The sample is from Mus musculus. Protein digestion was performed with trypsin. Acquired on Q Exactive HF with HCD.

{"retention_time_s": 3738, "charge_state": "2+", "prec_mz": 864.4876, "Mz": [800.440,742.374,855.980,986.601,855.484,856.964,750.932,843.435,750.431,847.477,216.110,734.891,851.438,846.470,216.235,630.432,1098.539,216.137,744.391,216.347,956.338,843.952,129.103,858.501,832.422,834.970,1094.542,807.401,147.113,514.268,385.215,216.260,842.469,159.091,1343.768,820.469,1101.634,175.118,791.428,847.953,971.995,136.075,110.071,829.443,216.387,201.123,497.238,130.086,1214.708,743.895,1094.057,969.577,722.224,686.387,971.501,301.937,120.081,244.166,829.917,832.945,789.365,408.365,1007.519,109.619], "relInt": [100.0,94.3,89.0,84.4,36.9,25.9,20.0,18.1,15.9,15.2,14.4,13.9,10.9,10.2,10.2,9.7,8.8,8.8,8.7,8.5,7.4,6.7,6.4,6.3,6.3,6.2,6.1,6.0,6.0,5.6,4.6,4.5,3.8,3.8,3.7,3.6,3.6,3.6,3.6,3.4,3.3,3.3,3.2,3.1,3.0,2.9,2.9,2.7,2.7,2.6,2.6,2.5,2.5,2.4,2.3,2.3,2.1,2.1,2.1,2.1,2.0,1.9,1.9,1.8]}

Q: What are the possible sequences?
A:
- VEREIDGGLETLRLK: firm, 99%

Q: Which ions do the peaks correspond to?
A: 129.103 y(1)-H2O, 130.086 y(1)-NH3, 147.113 y(1), 201.123 a(2), 385.215 b(3), 497.238 b(4)-NH3, 514.268 b(4), 630.432 y(5), 734.891 b(13)^2, 742.374 b(6), 750.431 y(13)^2, 750.932 y(13)^2 iso1, 791.428 b(14)^2, 855.484 p-H2O^2, 855.980 p-NH3^2, 969.577 y(9)-NH3, 986.601 y(9), 1098.539 b(10), 1101.634 y(10), 1214.708 y(11), 1343.768 y(12)

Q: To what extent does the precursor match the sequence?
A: Taking 864.4862 as the calculated m/z, the error equals +1.7 ppm.